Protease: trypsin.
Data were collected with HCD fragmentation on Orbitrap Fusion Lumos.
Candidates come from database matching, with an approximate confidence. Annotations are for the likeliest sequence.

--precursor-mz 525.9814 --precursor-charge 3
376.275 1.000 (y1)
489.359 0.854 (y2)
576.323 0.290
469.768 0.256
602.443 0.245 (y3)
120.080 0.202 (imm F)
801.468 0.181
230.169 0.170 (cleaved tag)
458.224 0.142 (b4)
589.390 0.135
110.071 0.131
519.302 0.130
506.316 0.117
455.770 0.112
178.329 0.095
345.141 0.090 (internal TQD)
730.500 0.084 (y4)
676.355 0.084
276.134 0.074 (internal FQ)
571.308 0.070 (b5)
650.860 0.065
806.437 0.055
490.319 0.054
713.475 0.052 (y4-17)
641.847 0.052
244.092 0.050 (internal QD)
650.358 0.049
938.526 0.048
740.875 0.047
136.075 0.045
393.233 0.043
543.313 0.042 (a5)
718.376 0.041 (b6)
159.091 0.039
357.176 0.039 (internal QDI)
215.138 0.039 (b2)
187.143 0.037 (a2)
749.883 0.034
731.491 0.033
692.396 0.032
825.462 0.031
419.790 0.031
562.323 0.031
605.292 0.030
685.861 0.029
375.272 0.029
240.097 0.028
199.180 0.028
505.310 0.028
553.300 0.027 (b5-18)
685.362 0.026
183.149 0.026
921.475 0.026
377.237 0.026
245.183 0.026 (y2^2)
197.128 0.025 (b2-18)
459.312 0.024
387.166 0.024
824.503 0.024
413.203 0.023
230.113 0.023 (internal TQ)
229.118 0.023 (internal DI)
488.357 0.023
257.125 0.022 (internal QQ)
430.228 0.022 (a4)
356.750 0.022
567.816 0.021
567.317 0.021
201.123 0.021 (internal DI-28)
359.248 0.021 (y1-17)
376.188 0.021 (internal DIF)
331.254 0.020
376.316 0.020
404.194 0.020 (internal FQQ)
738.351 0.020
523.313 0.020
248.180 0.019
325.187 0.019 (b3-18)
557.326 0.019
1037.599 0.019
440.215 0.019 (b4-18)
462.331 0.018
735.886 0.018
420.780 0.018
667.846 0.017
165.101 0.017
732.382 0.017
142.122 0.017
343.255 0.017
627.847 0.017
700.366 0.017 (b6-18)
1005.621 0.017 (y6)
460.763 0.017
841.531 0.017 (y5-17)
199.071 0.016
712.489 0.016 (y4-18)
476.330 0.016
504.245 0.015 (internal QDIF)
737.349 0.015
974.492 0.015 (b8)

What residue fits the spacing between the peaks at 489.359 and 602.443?
For a gap of 113.084, the match is leucine or isoleucine (L/I), with residue mass 113.084.

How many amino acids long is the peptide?
11 residues long.

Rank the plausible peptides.
ITQDIFQQLLK(tmt) (confidence 99%)